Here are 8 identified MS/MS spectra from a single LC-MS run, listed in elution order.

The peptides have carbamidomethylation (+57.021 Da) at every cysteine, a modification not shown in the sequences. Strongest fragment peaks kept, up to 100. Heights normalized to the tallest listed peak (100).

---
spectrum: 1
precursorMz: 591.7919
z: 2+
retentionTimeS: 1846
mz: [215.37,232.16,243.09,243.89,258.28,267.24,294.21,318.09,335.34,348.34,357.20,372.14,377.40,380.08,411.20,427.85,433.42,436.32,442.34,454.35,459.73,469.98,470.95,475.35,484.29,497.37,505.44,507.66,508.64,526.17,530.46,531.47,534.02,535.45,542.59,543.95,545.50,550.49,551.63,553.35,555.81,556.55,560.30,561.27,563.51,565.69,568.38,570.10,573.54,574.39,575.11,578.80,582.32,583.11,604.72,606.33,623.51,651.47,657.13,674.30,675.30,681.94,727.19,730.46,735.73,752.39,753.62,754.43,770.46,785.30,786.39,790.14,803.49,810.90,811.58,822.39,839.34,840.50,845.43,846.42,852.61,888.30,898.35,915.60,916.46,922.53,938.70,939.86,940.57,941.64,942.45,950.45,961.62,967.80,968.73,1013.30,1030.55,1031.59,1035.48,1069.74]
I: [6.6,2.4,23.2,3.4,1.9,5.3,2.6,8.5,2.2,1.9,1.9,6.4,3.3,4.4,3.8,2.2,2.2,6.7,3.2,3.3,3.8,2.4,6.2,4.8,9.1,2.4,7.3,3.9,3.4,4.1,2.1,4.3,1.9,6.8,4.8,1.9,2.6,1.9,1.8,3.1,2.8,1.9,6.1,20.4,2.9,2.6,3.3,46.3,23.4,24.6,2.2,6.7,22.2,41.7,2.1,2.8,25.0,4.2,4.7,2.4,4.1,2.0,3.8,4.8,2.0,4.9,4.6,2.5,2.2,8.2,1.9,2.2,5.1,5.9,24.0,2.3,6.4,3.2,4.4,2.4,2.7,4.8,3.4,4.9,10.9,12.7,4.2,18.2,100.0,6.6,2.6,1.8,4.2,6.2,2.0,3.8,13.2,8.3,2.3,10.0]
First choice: IEEGMDQINK(+6.02)
ID confidence: 0.99
Alternative assignments: n/a
Chemical formula: C42[13C]6H81N13O19S; Matched intensity: 42%
Fragment matches:
b2 243.09
y2 267.24
b3 372.14
b4-H2O 411.20
b5 560.30
precursor-H2O++ 583.11
y5 623.51
b6 675.30
b7-H2O 785.30
b7 803.49
y7 811.58
b8 916.46
y8-H2O 922.53
y8 940.57
y8 M+1 941.64
b9 1030.55
b9 M+1 1031.59
y9 1069.74

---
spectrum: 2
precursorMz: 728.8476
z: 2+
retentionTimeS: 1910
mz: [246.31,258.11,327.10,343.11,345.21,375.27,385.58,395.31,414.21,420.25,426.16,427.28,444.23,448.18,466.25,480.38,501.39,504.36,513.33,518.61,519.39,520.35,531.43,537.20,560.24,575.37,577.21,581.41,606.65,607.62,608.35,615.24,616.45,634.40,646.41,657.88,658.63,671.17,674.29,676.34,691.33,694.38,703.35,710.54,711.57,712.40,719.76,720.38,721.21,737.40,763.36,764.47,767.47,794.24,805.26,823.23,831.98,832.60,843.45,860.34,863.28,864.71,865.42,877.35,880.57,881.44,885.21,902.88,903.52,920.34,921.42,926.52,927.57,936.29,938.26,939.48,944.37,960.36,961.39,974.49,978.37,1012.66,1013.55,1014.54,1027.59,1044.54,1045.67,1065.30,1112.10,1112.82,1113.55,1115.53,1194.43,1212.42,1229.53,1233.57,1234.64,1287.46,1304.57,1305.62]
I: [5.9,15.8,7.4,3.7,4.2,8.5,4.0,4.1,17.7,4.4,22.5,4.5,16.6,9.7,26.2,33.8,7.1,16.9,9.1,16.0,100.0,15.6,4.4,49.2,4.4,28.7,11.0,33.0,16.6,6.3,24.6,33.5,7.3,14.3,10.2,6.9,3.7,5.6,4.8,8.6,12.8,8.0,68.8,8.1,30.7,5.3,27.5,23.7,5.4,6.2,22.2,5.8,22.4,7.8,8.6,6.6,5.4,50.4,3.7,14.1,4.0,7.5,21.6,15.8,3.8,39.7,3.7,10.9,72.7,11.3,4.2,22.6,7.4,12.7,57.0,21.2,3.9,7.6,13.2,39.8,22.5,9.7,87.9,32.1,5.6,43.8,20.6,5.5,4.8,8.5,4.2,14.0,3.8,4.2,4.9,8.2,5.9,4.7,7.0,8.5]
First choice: GDATVSYEDPPTAK(+6.02)
ID confidence: 0.99
Alternative assignments: n/a
Chemical formula: C56[13C]6H95N15O25; Matched intensity: 28%; From protein: RNA-binding protein EWS (Ewsr1, Q61545); Position in protein: 410-423
Fragment matches:
b4-H2O 327.10
b4 345.21
b5-H2O 426.16
b5 444.23
y5-H2O 501.39
b6-H2O 513.33
y5 519.39
y5 M+1 520.35
b6 531.43
y6 634.40
b7-H2O 676.34
b7 694.38
precursor-H2O++ 719.76
y7 763.36
y7 M+1 764.47
b9-H2O 920.34
b9-H2O M+1 921.42
y8 926.52
y8 M+1 927.57
y9 1013.55
y9 M+1 1014.54
b12 1233.57
b12 M+1 1234.64
b13 1304.57

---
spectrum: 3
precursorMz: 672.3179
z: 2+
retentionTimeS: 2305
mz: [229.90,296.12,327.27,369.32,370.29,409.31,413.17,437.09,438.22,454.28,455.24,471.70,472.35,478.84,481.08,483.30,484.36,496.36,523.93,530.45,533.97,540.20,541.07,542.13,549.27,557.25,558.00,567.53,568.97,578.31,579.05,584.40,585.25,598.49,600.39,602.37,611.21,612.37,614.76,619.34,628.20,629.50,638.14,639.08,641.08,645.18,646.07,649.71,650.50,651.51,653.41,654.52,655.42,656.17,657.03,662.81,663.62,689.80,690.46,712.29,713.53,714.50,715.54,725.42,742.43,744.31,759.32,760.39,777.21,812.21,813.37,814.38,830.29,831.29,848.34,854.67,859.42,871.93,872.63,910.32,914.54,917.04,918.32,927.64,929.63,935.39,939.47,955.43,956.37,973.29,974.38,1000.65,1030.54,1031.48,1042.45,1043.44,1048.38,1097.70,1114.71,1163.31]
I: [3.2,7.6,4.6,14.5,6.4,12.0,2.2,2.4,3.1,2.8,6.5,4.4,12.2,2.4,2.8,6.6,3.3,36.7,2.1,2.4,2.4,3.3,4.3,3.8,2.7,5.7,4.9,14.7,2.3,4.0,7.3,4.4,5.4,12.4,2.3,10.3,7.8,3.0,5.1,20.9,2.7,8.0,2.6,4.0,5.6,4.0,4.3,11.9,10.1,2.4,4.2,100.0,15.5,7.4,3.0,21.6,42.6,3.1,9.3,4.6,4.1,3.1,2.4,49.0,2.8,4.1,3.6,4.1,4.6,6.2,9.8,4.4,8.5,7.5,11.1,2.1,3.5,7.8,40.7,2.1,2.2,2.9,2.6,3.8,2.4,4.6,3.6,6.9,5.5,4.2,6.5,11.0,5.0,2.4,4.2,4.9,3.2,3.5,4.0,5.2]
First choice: DNNQFASASLDR(+6.02)
ID confidence: 0.99
Alternative assignments: n/a
Chemical formula: C48[13C]6H84N18O22; Matched intensity: 54%; From protein: Coatomer subunit beta' (Copb2, O55029); Position in protein: 154-165
Fragment matches:
b3-NH3 327.27
y3 409.31
b4-H2O 454.28
b4-NH3 455.24
b4 472.35
y4 496.36
y5 567.53
b5-NH3 602.37
b5 619.34
y6 654.52
y6 M+1 655.42
precursor-H2O++ 663.62
b6 690.46
y7 725.42
b7-H2O 759.32
b7-NH3 760.39
b8-H2O 830.29
b8 848.34
y8 872.63
b9 935.39
y9 1000.65
b10-H2O 1030.54
y10 1114.71

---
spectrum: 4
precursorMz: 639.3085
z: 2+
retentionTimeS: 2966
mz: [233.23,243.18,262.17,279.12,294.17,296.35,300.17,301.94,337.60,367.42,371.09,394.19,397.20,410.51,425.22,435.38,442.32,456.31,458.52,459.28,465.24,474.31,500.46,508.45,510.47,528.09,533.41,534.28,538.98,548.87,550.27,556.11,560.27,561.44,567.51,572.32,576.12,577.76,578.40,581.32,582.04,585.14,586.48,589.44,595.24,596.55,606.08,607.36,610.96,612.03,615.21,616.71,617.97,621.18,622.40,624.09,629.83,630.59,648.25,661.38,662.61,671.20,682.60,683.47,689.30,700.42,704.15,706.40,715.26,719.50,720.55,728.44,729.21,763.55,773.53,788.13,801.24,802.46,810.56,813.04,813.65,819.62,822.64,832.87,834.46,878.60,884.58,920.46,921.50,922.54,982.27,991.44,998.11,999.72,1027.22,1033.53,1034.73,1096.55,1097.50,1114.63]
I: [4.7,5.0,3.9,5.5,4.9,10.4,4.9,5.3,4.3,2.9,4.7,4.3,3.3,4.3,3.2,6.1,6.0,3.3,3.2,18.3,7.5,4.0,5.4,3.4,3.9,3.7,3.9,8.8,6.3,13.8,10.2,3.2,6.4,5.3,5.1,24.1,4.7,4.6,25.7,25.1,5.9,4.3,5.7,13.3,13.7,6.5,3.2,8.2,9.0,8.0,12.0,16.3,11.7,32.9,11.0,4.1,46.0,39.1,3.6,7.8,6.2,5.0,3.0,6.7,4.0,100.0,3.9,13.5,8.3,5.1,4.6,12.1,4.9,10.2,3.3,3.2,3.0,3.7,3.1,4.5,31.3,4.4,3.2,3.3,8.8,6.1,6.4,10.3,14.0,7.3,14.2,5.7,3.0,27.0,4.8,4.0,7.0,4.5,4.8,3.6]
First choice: YDDAIQLYDR(+6.02)
ID confidence: 0.99
Alternative assignments: n/a
Chemical formula: C50[13C]6H82N14O20; Matched intensity: 38%; From protein: ER membrane protein complex subunit 2 (Emc2, Q9CRD2); Position in protein: 103-112
Fragment matches:
y2 296.35
b3 394.19
y3-NH3 442.32
y3 459.28
b4 465.24
b5-H2O 560.27
y4 572.32
b5 578.40
precursor-H2O++ 629.83
y5-NH3 683.47
b6-NH3 689.30
y5 700.42
b6 706.40
b7-NH3 802.46
y6 813.65
b7 819.62
y7 884.58
y8 999.72
y9 1114.63

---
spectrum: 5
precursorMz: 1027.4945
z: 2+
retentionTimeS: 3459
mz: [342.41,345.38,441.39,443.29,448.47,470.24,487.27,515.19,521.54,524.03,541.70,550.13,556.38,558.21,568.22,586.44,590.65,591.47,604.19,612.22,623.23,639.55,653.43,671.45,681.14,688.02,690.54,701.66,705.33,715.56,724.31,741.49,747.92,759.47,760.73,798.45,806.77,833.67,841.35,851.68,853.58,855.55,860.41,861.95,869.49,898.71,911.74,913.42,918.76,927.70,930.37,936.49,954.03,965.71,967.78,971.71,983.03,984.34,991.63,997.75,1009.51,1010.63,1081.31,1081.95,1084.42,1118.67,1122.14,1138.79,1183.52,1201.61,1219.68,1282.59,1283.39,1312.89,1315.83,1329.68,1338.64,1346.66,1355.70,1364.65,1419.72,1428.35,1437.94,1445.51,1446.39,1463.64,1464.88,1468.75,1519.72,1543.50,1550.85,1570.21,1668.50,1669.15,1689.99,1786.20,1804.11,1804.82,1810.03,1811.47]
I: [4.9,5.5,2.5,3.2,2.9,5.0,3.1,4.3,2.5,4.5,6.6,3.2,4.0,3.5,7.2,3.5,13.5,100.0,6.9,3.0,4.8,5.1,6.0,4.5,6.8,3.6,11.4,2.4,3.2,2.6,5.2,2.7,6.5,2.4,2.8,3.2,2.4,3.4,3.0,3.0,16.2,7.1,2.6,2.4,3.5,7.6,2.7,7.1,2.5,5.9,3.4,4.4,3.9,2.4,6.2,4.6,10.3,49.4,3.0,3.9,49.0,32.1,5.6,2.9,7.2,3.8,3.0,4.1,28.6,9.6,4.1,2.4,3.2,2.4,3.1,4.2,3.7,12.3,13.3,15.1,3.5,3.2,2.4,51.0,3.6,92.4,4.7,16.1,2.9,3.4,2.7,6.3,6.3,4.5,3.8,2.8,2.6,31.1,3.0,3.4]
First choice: EQGATVLCGGEVYVPEDPK(+6.02)
ID confidence: 0.99
Alternative assignments: n/a
Chemical formula: C82[13C]6H138N22O32S; Matched intensity: 42%; From protein: 4-trimethylaminobutyraldehyde dehydrogenase (Aldh9a1, Q9JLJ2); Position in protein: 348-366
Fragment matches:
b5-NH3 470.24
b5 487.27
b6 586.44
y5 591.47
a7 671.45
y6 690.54
b8-H2O 841.35
y7 853.58
b12-H2O 1183.52
b12 1201.61
y12-NH3 1338.64
b13-H2O 1346.66
y12 1355.70
b13 1364.65
b14 1463.64
y13 1468.75
y14-NH3 1550.85
b17 1804.82

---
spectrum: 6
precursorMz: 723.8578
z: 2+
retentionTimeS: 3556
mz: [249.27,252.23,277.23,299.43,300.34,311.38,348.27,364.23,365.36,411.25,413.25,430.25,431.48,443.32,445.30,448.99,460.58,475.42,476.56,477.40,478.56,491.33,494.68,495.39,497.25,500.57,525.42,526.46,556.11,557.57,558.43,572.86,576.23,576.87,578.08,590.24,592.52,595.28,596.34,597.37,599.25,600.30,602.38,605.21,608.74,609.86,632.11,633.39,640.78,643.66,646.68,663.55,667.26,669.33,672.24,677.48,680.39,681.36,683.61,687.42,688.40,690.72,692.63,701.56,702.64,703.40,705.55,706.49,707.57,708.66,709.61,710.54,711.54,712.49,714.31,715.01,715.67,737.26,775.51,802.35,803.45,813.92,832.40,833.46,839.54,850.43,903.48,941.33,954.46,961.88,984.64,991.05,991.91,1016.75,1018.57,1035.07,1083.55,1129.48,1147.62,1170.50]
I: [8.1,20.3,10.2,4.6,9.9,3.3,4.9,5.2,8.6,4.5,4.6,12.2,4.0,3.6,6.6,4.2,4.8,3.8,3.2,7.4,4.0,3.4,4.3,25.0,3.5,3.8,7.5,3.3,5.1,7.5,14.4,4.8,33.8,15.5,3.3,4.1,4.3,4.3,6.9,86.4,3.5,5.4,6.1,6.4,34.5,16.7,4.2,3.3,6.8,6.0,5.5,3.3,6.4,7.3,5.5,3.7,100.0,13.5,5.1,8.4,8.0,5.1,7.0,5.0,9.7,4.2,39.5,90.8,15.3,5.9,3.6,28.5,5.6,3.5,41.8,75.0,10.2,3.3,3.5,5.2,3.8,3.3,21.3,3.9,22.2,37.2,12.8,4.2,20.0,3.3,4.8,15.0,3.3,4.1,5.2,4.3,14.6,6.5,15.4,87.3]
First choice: LYSEDELPAEFK(+6.02)
ID confidence: 0.99
Alternative assignments: n/a
Chemical formula: C60[13C]6H97N13O23; Matched intensity: 38%; From protein: Cilia- and flagella-associated protein 20 (Cfap20, Q8BTU1); Position in protein: 171-182
Fragment matches:
a2 249.27
b2 277.23
y2 300.34
b3 364.23
y10-H2O++ 576.87
b5-H2O 590.24
y5 597.37
y6 710.54
y6 M+1 711.54
precursor-H2O++ 715.01
b6 737.26
b7-H2O 832.40
b7-H2O M+1 833.46
y7 839.54
b7 850.43
y8 954.46
b9 1018.57
y9 1083.55
b10-H2O 1129.48
b10 1147.62
y10 1170.50

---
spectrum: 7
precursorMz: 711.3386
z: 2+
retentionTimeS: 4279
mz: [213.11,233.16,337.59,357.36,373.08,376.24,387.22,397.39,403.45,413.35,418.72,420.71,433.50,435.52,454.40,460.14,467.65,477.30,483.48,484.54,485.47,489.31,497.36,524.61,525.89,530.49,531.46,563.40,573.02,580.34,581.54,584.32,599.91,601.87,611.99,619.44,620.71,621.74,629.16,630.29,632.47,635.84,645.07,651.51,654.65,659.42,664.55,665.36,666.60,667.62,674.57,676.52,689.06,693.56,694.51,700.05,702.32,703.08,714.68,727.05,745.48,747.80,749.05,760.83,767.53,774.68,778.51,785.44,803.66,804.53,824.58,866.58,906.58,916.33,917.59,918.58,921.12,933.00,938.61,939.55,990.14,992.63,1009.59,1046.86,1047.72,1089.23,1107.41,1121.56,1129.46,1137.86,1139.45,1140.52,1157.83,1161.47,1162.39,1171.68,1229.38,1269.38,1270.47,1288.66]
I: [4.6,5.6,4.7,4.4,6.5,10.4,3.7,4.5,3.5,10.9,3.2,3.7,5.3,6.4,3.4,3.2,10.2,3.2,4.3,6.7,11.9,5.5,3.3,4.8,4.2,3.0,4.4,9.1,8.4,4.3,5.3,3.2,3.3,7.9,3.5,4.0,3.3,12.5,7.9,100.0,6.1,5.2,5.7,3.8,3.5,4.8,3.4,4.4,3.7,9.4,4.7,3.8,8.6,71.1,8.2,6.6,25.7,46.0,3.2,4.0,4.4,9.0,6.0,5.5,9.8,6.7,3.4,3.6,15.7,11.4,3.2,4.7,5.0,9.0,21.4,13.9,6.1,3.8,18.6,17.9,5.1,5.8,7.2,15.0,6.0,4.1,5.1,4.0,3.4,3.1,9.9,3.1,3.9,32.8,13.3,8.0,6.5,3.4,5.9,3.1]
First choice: YPDENGFDAFLK(+6.02)
ID confidence: 0.99
Alternative assignments: n/a
Chemical formula: C60[13C]6H90N14O21; Matched intensity: 38%; From protein: Nardilysin (Nrdc, Q8BHG1); Position in protein: 257-268
Fragment matches:
a2 233.16
b3 376.24
y3 413.35
a4 477.30
y4 484.54
b5 619.44
y11++ 630.29
b6-NH3 659.42
precursor-H2O++ 702.32
y7-H2O 785.44
y7 803.66
y8 917.59
y8 M+1 918.58
b8 938.61
b9 1009.59
y9 1046.86
y9 M+1 1047.72
b10-NH3 1139.45
b10-NH3 M+1 1140.52
y10 1161.47
y10 M+1 1162.39

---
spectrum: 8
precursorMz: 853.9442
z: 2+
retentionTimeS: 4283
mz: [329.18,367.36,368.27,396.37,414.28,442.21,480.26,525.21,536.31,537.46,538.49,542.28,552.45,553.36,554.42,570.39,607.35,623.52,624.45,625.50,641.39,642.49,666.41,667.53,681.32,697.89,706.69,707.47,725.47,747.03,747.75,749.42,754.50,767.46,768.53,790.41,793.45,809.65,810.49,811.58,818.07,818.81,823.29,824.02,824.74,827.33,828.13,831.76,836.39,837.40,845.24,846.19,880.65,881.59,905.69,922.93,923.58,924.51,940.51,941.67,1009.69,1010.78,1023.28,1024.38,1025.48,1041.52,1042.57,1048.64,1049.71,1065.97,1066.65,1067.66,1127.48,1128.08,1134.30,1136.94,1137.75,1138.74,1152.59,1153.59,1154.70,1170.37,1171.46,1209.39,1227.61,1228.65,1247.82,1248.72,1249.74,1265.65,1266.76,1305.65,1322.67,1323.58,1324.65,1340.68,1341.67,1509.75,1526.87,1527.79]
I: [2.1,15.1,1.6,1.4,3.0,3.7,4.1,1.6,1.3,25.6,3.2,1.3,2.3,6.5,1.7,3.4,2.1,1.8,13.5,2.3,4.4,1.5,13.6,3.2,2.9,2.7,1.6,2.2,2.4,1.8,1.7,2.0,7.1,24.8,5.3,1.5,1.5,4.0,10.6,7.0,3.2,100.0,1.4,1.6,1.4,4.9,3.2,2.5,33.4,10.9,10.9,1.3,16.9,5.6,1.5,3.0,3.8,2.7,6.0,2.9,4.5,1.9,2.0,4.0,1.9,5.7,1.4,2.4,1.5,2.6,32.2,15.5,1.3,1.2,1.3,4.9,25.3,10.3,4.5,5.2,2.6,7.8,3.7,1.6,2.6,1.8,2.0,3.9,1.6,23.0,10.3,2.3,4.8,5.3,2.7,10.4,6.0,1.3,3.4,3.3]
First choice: VDNIQAGELTEGIWR(+6.02)
ID confidence: 0.99
Alternative assignments: n/a
Chemical formula: C68[13C]6H117N21O25; Matched intensity: 63%; From protein: FACT complex subunit SSRP1 (Ssrp1, Q08943); Position in protein: 40-54
Fragment matches:
b3 329.18
y2 367.36
y2 M+1 368.27
a4 414.28
b4 442.21
y3 480.26
y4 537.46
y4 M+1 538.49
b5-H2O 552.45
b5-NH3 553.36
b5-NH3 M+1 554.42
b5 570.39
b6-NH3 or y11-H2O++ 624.45
b6 641.39
b6 M+1 642.49
y5 666.41
y5 M+1 667.53
b7-NH3 681.32
y6 767.46
y6 M+1 768.53
b8-NH3 810.49
b8-NH3 M+1 811.58
b8 827.33
b8 M+1 828.13
precursor-H2O++ 845.24
y7 880.65
y7 M+1 881.59
b9-NH3 923.58
b9-NH3 M+1 924.51
b9 940.51
b9 M+1 941.67
y8 1009.69
y8 M+1 1010.78
b10 1041.52
b10 M+1 1042.57
y9-H2O 1048.64
y9-H2O M+1 1049.71
y9 1066.65
y9 M+1 1067.66
y10 1137.75
y10 M+1 1138.74
b11-H2O 1152.59
b11-NH3 1153.59
b11-NH3 M+1 1154.70
b12 1227.61
b12 M+1 1228.65
y11-NH3 1248.72
y11-NH3 M+1 1249.74
y11 1265.65
y11 M+1 1266.76
b13-H2O 1322.67
b13-NH3 1323.58
b13-NH3 M+1 1324.65
b13 1340.68
b13 M+1 1341.67
b14 1526.87
b14 M+1 1527.79

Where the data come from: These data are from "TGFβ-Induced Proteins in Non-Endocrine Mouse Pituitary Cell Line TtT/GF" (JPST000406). Sample from Mus musculus. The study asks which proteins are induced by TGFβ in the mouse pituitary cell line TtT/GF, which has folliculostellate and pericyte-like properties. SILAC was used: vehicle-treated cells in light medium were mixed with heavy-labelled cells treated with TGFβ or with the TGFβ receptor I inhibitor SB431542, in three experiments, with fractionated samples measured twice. Conditions of this sample: strain: TtT/GF; material: cultured cells; silac mix: vehicle (light) and SB431542 TGFβ receptor I inhibitor (heavy); fraction: fraction 2. Digestion: trypsin. MS/MS acquired on LTQ Orbitrap. Fragment tolerance: 0.5 m/z.